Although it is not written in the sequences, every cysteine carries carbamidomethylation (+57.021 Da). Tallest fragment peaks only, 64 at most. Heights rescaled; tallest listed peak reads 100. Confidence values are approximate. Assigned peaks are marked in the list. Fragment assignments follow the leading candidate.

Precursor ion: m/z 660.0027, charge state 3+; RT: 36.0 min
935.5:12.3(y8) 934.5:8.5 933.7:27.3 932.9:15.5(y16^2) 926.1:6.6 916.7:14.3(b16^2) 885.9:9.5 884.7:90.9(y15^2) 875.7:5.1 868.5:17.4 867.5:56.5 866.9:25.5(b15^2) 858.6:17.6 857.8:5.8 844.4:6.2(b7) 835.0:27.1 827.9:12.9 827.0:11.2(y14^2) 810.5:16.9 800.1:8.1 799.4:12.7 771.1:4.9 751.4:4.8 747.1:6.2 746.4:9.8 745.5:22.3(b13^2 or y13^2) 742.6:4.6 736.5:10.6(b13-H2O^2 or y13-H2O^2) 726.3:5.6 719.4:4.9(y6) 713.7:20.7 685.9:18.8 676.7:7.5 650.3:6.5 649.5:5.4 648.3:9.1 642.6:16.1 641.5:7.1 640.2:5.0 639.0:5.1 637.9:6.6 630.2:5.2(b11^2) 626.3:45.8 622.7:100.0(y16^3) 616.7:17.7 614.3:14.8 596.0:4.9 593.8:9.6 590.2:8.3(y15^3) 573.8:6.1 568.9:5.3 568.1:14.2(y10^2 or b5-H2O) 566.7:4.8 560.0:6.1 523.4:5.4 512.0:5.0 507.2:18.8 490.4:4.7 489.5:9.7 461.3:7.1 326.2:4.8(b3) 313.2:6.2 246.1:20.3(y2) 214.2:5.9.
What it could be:
1. LPDYPEEAKTDTEKDVK (99%)
Modifications: none | Formula: C86H136N20O33 | Backbone bonds with an ion: 8 of 16 | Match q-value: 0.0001 | Stretches of unproven order: Y4-E7, A8-K9, T10-D11, T12-D15

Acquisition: Recorded for this sample: organism: Azotobacter chroococcum; strain: NCIMB 8003; material: cells. Proteolysis was carried out with trypsin. The measurements used Orbitrap Fusion as the mass spectrometer and CID for fragmentation. Expect fragment mass errors of up to 0.5 m/z.